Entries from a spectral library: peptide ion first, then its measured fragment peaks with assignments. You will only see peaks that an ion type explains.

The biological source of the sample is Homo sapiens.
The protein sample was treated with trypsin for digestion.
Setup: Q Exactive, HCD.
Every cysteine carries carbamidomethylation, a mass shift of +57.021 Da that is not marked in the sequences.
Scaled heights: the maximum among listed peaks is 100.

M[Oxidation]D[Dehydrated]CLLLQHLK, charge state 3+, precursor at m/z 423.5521
110.071 100 H immonium
130.086 27 y1-NH3
133.043 56 C(cam) immonium
147.112 45 y1
260.195 27 y2
319.701 21 y5++
379.207 56 internal LQH
397.255 64 y3
492.292 21 internal LLQH
507.302 23 y4-H2O
508.288 46 y4-NH3
512.800 59 y8++
525.313 51 y4
638.396 93 y5
751.478 69 y6
864.562 22 y7
P(correct): 0.90